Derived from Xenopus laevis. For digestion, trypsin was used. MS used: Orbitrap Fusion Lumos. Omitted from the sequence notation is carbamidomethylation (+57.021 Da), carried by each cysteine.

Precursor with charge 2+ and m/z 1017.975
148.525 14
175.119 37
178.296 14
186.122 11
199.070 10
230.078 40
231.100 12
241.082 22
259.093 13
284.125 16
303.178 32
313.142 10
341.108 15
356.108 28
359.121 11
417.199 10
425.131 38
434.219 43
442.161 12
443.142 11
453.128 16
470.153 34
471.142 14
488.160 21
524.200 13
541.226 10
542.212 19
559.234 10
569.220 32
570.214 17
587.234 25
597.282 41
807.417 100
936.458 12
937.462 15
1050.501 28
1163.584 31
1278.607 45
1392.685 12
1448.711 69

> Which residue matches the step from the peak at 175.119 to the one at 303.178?
The gap equals 128.059 and corresponds to glutamine (Q), which has a residue mass of 128.059.

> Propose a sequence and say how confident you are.
EEDNVGLDLNEPIYMQR (confidence 99%)

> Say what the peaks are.
y1 175.119
int DN 230.078
a2 231.100
b2-H2O 241.082
b2 259.093
y2 303.178
int EDN-H2O 341.108
b3-H2O 356.108
int EDN 359.121
y3 434.219
b4-H2O 470.153
b4-NH3 471.142
b4 488.160
a5 559.234
b5-H2O 569.220
b5 587.234
y4 597.282
y6 807.417
y7 936.458
y8 1050.501
y9 1163.584
y10 1278.607
y12 1448.711

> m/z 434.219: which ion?
Ion y3 is the peak at m/z 434.219: the last 3 residues (MQR), charge 1+.

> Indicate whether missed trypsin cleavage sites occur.
Count: 0.

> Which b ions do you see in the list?
b2, b4 and b5.